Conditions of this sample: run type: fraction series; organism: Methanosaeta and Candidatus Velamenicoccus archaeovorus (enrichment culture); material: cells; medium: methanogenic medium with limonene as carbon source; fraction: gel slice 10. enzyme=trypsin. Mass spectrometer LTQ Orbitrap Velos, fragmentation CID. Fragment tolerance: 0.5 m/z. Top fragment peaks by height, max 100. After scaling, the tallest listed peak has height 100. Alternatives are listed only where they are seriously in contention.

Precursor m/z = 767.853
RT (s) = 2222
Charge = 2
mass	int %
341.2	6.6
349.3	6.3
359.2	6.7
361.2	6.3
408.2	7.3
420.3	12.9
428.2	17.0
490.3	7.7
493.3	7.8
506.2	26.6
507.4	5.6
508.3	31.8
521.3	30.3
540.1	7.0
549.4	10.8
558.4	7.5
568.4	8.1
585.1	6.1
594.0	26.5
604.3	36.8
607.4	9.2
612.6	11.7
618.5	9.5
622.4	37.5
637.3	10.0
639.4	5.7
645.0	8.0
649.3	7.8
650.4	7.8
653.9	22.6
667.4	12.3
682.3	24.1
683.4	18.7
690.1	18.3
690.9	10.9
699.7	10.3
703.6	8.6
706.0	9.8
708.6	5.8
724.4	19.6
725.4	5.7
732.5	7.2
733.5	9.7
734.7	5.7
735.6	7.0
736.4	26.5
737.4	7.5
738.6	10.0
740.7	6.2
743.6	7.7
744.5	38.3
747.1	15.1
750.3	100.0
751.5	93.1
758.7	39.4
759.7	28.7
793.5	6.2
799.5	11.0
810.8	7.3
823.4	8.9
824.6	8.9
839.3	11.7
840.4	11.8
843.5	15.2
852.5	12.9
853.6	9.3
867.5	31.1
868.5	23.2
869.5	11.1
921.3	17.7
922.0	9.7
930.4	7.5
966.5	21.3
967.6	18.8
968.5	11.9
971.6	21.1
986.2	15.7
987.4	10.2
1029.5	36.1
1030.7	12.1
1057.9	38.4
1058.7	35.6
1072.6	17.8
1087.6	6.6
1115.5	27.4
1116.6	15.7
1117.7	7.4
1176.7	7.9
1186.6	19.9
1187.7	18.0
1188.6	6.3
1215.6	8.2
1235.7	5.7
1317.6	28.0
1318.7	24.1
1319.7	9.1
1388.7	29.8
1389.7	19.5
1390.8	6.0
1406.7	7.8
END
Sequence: YRADMVSYEAMAK
Probability: 99%
Competing matches: none found
Chemical formula: C66H103N17O21S2
Calculated monoisotopic mass: 1533.6956 Da
Backbone bonds with an ion: 9 of 12
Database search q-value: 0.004
Neutral mass: 1533.691 Da
Order not fixed by the main ion series: Y1-R2, A3-D4, Y8-E9
What each peak is: y3 +MAK at 349.3; y4 +A at 420.3; y7 +SYE at 799.5; y9 +MV at 1029.5; y11 +AD at 1215.6; b4 at 506.2; b5 +M at 637.3; b6 +V at 736.4; b7 +S at 823.4; b9 +YE at 1115.5; b10 +A at 1186.6; b10(2+) at 594.0; b11 +M at 1317.6; b12 +A at 1388.7; a9 at 1087.6; parent-H2O(2+) at 758.7; b4 iso1 at 507.4; b6 iso1 at 737.4; y9 iso1 at 1030.7; b9 iso1 at 1116.6; b10 iso1 at 1187.7; b11 iso1 at 1318.7; b12 iso1 at 1389.7